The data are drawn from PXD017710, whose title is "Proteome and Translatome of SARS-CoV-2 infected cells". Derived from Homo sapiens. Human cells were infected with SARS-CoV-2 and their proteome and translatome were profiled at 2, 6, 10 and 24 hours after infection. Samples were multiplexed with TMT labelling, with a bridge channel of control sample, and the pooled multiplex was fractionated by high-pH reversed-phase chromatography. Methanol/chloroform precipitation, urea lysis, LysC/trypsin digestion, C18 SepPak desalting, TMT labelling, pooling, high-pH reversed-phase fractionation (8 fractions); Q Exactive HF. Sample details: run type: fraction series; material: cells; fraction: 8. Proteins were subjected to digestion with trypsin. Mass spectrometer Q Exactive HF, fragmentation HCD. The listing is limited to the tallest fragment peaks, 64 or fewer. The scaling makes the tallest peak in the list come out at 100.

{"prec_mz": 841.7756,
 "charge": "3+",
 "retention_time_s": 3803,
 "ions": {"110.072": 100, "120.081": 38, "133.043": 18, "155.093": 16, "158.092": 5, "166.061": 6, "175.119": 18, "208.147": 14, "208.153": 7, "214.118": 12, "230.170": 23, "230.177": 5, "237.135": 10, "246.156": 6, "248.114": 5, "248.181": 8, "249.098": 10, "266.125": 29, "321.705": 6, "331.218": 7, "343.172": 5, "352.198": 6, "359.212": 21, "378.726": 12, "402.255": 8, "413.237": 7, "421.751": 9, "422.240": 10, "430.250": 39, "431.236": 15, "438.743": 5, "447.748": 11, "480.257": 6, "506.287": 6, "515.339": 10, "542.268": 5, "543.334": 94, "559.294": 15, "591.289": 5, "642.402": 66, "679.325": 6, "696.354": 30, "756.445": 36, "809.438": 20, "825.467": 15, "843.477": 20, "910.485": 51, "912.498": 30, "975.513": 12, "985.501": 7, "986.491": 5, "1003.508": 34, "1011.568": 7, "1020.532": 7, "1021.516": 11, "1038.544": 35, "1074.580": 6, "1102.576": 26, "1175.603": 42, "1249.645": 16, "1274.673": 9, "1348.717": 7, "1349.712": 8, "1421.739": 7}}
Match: (tmt)-EAIVNSC(cam)VFVHQTLHQANAR, 0.99
Chemical formula: C106[13C]4H176N33[15N]O32S; Error: +1.4 ppm; Matched intensity: 84%; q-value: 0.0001; Neutral mass: 2522.305 Da; Residues the ladder does not order: A17-N18
Matched peaks:
110.072,Imm-H
120.081,Imm-F
133.043,Imm-C(cam)
158.092,y1-17
175.119,y1
214.118,int(VN)
230.170,intact tag
237.135,int(VH)
246.156,y2
266.125,int(HQ)
331.218,a1
343.172,y3-17
352.198,int(TLH)
359.212,b1
402.255,a2
430.250,b2
431.236,y4
480.257,int(HQTL)
515.339,a3
542.268,y5-17
543.334,b3
559.294,y5
642.402,b4
679.325,y6-17
696.354,y6
756.445,b5
809.438,y7
825.467,b6-18
843.477,b6
910.485,y8
975.513,a7
985.501,b7-18
1003.508,b7
1020.532,y9-18
1021.516,y9-17
1038.544,y9
1074.580,a8
1102.576,b8
1175.603,y10
1249.645,b9
1274.673,y11
1348.717,b10
1349.712,b10+i
1421.739,y12